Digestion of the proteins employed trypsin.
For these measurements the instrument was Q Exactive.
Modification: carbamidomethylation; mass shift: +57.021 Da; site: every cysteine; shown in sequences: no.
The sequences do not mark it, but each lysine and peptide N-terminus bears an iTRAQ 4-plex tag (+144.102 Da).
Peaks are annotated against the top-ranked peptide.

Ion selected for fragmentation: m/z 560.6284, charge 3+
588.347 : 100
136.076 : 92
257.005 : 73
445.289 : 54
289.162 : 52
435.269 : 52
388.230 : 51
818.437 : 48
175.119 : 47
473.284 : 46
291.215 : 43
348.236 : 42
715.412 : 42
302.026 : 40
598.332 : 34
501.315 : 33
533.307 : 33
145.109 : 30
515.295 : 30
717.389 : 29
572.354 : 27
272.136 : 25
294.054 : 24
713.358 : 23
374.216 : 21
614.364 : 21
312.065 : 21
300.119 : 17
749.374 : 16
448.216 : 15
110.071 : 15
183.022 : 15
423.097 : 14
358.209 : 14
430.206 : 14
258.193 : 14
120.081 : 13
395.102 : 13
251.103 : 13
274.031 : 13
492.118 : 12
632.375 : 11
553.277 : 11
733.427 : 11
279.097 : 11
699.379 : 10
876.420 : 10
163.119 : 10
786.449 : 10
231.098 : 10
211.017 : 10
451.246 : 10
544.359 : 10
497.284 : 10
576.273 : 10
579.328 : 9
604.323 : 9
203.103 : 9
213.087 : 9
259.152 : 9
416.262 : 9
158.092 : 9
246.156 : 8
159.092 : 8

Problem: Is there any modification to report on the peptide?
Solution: No, there is none to report.

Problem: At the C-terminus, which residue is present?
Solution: Lysine, symbol K.

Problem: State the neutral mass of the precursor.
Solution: 1678.863 Da, where the mass equals 3 times (m/z − 1.00728).

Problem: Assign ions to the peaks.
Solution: 136.076 (Imm-Y) | 435.269 (y3) | 291.215 (y1) | 348.236 (y2) | 715.412 (b6-H2O) | 598.332 (y4) | 533.307 (b4) | 145.109 (intact tag) | 515.295 (b4-H2O) | 713.358 (y5) | 614.364 (b5-H2O) | 430.206 (y6-NH3++) | 258.193 (b1) | 632.375 (b5) | 733.427 (b6) | 876.420 (y6) | 786.449 (b7-H2O)

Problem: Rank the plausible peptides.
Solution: LTSSVTAYDYSGK, high

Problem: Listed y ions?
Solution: y1, y2, y3, y4, y5 and y6.